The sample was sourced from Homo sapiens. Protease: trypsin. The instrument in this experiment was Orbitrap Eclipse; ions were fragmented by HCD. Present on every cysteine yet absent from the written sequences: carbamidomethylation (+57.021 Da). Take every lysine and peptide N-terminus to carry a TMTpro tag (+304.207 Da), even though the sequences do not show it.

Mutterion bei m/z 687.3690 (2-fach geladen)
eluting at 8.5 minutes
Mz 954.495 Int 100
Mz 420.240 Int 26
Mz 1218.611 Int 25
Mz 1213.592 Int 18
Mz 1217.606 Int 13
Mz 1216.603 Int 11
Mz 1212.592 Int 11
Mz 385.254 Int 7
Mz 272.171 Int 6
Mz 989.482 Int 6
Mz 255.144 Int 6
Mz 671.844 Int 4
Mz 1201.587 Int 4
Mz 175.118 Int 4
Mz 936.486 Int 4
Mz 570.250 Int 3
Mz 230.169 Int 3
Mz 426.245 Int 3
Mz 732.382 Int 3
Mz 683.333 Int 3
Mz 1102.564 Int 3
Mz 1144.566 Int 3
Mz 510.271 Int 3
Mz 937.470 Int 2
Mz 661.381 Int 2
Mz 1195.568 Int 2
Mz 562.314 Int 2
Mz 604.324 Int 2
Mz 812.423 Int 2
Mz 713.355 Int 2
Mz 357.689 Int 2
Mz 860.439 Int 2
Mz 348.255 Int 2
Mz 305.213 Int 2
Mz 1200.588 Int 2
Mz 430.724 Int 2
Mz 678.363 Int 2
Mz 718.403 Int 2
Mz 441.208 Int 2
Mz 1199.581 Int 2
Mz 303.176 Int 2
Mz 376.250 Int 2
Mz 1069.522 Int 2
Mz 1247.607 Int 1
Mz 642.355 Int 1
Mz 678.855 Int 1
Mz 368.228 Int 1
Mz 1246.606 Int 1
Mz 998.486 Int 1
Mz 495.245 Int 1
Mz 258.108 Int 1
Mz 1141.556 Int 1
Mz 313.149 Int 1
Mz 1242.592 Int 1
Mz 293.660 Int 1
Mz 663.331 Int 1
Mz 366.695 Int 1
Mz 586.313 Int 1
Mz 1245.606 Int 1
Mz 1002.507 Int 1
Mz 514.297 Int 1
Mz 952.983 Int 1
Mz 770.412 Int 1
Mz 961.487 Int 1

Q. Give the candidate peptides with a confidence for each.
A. {"DPSQQELPR": "firm, 99%"}

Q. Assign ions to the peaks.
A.
954.495,y(8)+
420.240,b(1)+
385.254,y(3)+
272.171,y(2)+
989.482,b(6)+
255.144,y(2)-NH3+
175.118,y(1)+
936.486,y(8)-H2O+
570.250,internal PSQQE
732.382,b(4)+
683.333,internal PSQQEL
1102.564,b(7)+
937.470,y(8)-NH3+
604.324,b(3)+
860.439,b(5)+
305.213,tag ion
678.363,prec-H2O++
441.208,internal PSQQ
642.355,y(5)+
678.855,prec-NH3++
368.228,y(3)-NH3+
258.108,internal QE
313.149,internal PSQ
586.313,b(3)-H2O+
514.297,y(4)+
770.412,y(6)+
961.487,a(6)+

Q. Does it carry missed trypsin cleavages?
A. Count: 0.